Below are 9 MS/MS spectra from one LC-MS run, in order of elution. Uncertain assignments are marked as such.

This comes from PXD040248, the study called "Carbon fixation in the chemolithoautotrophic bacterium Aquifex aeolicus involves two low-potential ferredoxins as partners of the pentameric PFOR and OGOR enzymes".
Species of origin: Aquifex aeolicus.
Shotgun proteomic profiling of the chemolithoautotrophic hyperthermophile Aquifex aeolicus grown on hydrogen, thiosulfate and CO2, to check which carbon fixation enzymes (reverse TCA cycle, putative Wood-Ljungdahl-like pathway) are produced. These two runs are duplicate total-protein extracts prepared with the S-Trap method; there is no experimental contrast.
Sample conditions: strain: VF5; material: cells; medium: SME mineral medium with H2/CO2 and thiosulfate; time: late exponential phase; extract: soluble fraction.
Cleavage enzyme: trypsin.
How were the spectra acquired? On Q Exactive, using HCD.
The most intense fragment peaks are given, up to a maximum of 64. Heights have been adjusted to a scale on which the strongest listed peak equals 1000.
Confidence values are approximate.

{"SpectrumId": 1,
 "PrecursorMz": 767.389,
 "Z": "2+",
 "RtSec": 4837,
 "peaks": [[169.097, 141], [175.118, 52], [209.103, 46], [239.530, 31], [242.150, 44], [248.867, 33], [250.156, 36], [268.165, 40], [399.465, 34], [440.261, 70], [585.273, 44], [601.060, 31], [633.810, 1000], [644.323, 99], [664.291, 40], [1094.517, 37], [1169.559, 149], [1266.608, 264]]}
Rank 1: unassigned

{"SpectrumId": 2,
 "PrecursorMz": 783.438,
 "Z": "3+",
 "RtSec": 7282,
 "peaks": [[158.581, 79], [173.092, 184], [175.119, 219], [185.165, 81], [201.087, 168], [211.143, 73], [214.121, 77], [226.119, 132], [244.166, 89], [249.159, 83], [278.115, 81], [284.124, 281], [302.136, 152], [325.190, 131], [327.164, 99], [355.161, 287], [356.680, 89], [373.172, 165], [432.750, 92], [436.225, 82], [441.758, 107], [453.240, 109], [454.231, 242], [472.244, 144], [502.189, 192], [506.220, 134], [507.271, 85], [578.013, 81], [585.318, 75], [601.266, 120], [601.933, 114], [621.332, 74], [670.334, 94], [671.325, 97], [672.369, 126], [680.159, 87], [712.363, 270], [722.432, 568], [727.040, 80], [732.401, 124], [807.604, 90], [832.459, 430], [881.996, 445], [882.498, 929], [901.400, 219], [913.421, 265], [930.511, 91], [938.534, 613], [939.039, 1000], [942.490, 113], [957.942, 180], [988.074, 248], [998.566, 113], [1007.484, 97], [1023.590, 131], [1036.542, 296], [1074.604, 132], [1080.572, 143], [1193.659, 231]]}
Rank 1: EATAVLVGVNTVIKDDPHLTVR at M+1 - secure, 99%
Organism: Aquifex aeolicus | Order not fixed by the main ion series: E1-A2, G8-V12, K14-D16, P17-H18, L19-V21
Ions assigned: y1 (175.119), y6 (722.432), y9 (1080.572), y10 (1193.659), y15(2+) (832.459), y16(2+) (881.996), y17(2+) (938.534), y18(2+) (988.074), y19(2+) (1023.590), b2 (201.087), b3 (302.136), b4 (373.172), b5 (472.244), b6 (585.318), b18(2+) (930.511), b3-H2O (284.124), b4-H2O (355.161), b5-H2O (454.231), a2 (173.092), VN internal (214.121), y16(2+) M+1 (882.498), y17(2+) M+1 (939.039)

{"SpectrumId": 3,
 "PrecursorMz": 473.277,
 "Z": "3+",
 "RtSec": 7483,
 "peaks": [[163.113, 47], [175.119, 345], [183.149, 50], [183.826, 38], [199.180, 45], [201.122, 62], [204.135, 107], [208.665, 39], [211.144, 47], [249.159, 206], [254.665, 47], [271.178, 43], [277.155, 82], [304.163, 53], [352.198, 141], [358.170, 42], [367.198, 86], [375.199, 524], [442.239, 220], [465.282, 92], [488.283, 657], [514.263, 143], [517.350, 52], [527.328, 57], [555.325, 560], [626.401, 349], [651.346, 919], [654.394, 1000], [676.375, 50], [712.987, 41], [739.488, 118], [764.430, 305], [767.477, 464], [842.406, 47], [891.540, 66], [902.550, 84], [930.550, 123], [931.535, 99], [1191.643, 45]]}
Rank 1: [+57.0215]-LRDLVIYLAER - outside chance, 35%; or LRD[+57.0215]LVIYLAER - outside chance, 35%
Ions assigned for the first candidate: y1 (175.119), y2 (304.163), y3 (375.199), y4 (488.283), y5 (651.346), y6 (764.430), b3 (442.239), b4 (555.325), b5 (654.394), b6 (767.477), y3-NH3 (358.170), a4 (527.328), a5 (626.401), a6 (739.488), IY-CO internal (249.159), IY internal (277.155)

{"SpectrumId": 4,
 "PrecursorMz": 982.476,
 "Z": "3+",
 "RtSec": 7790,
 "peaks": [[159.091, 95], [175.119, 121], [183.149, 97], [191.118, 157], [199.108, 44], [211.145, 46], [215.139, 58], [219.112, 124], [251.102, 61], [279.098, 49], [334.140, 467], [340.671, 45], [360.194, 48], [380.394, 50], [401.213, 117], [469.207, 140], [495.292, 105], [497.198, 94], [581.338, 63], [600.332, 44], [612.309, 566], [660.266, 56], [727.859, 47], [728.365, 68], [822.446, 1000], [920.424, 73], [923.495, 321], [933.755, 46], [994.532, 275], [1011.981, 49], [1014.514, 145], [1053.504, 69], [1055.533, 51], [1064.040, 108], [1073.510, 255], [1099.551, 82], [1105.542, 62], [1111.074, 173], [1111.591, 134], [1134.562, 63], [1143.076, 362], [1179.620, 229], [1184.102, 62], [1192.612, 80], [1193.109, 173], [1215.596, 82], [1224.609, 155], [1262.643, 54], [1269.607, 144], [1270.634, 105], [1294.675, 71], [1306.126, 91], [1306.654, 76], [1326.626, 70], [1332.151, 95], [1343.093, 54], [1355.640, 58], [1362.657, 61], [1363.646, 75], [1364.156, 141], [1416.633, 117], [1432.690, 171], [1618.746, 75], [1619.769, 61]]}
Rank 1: AFDYYSAVRPVYWM[+15.9949]GQATPIPNPER at M+1 - secure, 99%
Organism: Aquifex aeolicus | Order not fixed by the main ion series: A1-F2, P10-V11, G15-Q16, P19-I20, P23-E24
Ions assigned: y1 (175.119), y3 (401.213), y5 (612.309), y7 (822.446), y8 (923.495), y9 (994.532), y11 (1179.620), y17(2+) (1014.514), y18(2+) (1064.040), y19(2+) (1099.551), y20(2+) (1143.076), y21(2+) (1224.609), y22(2+) (1306.126), y23(2+) (1363.646), b2 (219.112), b3 (334.140), b4 (497.198), b5 (660.266), b9 (1073.510), b11 (1269.607), b12 (1432.690), b13 (1618.746), b21(2+) (1215.596), y12-CH4SO (1262.643), y18-NH3(2+) (1055.533), y20-CH4SO(2+) (1111.074), y20-NH3(2+) (1134.562), y21-CH4SO(2+) (1192.612), a2 (191.118), a4 (469.207), PI-CO internal (183.149), TP internal (199.108), PI internal (211.145), YS internal (251.102), DY internal (279.098), PVY internal (360.194), Imm-W (159.091), y21-CH4SO(2+) M+1 (1193.109), y23(2+) M+1 (1364.156)

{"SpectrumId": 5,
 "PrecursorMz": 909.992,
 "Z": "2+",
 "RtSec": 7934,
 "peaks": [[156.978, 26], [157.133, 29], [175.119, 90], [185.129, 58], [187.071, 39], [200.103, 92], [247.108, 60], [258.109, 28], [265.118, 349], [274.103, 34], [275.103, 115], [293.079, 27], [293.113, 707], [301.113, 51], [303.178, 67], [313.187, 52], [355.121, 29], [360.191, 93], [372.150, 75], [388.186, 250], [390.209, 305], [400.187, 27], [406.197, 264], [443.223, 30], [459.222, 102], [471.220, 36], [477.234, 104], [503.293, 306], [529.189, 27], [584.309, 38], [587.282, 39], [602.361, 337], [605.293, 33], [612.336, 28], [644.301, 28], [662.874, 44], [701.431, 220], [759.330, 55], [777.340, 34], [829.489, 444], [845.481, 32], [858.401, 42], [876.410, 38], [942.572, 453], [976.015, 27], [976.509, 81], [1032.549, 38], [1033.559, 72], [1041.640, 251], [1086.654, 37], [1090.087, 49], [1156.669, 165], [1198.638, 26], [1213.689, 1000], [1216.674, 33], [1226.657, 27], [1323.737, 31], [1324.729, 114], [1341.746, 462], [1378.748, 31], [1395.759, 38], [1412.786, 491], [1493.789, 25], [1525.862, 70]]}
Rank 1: EYIAQGDVIQVVLSQR at M+1 - secure, 99%
Organism: Aquifex aeolicus | Order not fixed by the main ion series: E1-Y2
Ions assigned: y1 (175.119), y2 (303.178), y3 (390.209), y4 (503.293), y5 (602.361), y6 (701.431), y7 (829.489), y8 (942.572), y9 (1041.640), y10 (1156.669), y11 (1213.689), y12 (1341.746), y13 (1412.786), y14 (1525.862), b2 (293.113), b3 (406.197), b4 (477.234), b5 (605.293), b7 (777.340), b8 (876.410), y12-H2O (1323.737), y12-NH3 (1324.729), y13-NH3 (1395.759), b2-H2O (275.103), b3-H2O (388.186), b4-H2O (459.222), b5-H2O (587.282), b6-H2O (644.301), b7-H2O (759.330), b8-H2O (858.401), a2 (265.118), IA-CO internal (157.133), IA internal (185.129), AQ internal (200.103), QGD internal (301.113), IAQ internal (313.187), AQGD internal (372.150)

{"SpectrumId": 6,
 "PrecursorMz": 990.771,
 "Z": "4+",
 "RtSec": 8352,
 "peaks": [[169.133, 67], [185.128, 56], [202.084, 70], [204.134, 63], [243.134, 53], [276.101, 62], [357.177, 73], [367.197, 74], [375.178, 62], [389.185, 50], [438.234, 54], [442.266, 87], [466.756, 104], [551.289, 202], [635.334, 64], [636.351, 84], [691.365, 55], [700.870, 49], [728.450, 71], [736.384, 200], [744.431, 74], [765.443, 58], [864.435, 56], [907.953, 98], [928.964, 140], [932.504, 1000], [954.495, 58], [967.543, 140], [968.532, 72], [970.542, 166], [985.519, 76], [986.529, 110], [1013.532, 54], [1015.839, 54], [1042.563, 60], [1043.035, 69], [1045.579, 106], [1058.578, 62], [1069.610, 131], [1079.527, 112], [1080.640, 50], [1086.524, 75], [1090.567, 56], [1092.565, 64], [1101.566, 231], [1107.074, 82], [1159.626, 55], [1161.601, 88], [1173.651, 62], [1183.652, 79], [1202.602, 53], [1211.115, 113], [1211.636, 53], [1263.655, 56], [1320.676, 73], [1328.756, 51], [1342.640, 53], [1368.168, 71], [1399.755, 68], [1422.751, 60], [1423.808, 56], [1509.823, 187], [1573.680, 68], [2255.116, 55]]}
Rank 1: RPVLYVGGGAVNSEAQEELIELAELM[+15.9949]QIPVTTTTQGK at M+2 - probable, 90%
Organism: Aquifex aeolicus | Order not fixed by the main ion series: R1-V6, G7-A10, S13-E14, A15-E17, I20-L25, P29-V30, T32-Q35, G36-K37
Ions assigned: y2 (204.134), y6 (635.334), y7 (736.384), y9 (932.504), y9(2+) (466.756), y10 (1045.579), y11 (1173.651), y12 (1320.676), b6 (728.450), b10 (970.542), b11 (1069.610), b12 (1183.652), b14 (1399.755), b17(2+) (864.435), b18(2+) (928.964), b19(2+) (985.519), y18-NH3(2+) (986.529), y19-H2O(2+) (1042.563), y20-H2O(2+) (1107.074), b14-H2O(2+) (691.365), LA internal (185.128), NS internal (202.084), EL internal (243.134), M[+15.9949]Q internal (276.101), LM[+15.9949]Q internal (389.185)

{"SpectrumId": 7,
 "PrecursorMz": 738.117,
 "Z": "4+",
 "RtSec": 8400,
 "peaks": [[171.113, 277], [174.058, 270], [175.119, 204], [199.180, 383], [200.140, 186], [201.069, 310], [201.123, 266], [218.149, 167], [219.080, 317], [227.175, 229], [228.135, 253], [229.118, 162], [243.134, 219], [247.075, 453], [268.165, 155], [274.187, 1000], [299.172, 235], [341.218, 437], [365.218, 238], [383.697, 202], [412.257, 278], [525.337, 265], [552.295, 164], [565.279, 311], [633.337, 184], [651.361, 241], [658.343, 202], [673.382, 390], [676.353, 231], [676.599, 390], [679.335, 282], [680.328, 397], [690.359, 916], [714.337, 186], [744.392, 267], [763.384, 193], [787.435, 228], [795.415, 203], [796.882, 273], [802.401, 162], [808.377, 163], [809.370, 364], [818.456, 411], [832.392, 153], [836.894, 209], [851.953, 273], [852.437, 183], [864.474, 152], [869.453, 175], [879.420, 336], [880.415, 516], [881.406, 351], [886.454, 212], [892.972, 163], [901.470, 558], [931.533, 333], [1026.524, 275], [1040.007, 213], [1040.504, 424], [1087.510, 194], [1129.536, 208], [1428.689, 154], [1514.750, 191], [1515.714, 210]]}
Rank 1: MDPGIFHVDFSEVESVEVIKGPFDVR at M+1 - probable, 90%
Organism: Aquifex aeolicus | Order not fixed by the main ion series: M1-D2, P3-F6, H7-V8, D9-S11, V13-E14, S15-V18, P22-D24
Ions assigned: y1 (175.119), y2 (274.187), y5 (633.337), y6 (690.359), y7 (818.456), y8 (931.533), y12(2+) (673.382), y14(2+) (787.435), y15(2+) (851.953), y18(2+) (1026.524), y20(3+) (763.384), y24(3+) (901.470), y24(4+) (676.353), b2 (247.075), y16-H2O(2+) (886.454), b8-H2O (879.420), a2 (219.080), PGI internal (268.165), PGIFH internal (552.295), PGIFHV internal (651.361), y24(4+) M+1 (676.599)

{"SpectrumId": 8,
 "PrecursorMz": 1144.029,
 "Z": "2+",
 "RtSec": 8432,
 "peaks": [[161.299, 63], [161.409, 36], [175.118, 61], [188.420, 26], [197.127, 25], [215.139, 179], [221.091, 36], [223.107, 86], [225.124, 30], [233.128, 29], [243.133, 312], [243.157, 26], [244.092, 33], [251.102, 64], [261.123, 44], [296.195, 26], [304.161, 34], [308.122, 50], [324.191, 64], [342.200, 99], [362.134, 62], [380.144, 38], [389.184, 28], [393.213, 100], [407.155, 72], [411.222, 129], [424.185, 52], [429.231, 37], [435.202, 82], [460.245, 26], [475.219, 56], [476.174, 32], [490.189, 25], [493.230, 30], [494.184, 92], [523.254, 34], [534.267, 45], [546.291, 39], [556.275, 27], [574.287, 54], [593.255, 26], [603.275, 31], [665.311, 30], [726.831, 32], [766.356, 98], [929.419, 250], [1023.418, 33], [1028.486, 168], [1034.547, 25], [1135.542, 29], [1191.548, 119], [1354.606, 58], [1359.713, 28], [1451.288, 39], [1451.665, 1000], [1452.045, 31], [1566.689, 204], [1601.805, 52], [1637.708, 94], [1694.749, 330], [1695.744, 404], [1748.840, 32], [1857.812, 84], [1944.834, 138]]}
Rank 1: ELVSYGADPYYVYTMVMER at M+1 - secure, 99%
Organism: Aquifex aeolicus | Order not fixed by the main ion series: E1-L2, G6-A7
Ions assigned: y1 (175.118), y2 (304.161), y3 (435.202), y4 (534.267), y5 (665.311), y6 (766.356), y7 (929.419), y8 (1028.486), y9 (1191.548), y10 (1354.606), y11 (1451.665), y12 (1566.689), y14 (1694.749), y15 (1857.812), y16 (1944.834), b2 (243.133), b3 (342.200), b4 (429.231), b2-H2O (225.124), b3-H2O (324.191), b4-H2O (411.222), b5-H2O (574.287), a2 (215.139), YG internal (221.091), SY-CO internal (223.107), PY-CO internal (233.128), GAD internal (244.092), SY internal (251.102), PY internal (261.123), SYG internal (308.122), YGAD internal (407.155), PYY internal (424.185), PYYV internal (523.254), y14 M+1 (1695.744)

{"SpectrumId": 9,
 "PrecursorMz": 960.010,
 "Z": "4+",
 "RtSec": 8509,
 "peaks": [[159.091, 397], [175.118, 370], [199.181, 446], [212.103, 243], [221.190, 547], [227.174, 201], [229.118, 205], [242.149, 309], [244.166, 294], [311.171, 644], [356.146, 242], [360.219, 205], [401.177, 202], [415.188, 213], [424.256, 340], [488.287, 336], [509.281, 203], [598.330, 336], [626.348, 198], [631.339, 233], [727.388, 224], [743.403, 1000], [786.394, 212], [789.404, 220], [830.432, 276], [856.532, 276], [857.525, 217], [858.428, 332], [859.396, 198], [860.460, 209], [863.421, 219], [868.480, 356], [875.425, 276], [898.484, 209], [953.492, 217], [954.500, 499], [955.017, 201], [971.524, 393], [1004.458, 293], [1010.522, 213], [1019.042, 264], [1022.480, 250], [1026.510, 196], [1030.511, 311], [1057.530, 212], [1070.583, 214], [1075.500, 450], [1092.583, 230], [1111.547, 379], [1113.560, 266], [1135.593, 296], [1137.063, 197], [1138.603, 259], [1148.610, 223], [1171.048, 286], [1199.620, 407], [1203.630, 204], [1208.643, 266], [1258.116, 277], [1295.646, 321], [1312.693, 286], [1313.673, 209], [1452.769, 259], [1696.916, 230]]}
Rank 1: NPVIMLDEIDKLAISFQGDPAAALLEVLDPEQNKK at M+2 - probable, 90%
Organism: Aquifex aeolicus | Order not fixed by the main ion series: N1-P2, M5-A13, S15-Q17, G18-D19, P20-L24, P30-K35
Ions assigned: y6 (743.403), y7 (858.428), y8 (971.524), y9 (1070.583), y10 (1199.620), y11 (1312.693), y16(2+) (868.480), y18(2+) (954.500), y21(2+) (1135.593), y33(3+) (1208.643), b2 (212.103), b3 (311.171), b4 (424.256), b13 (1452.769), y8-H2O (953.492), parent-H2O(4+) (955.017)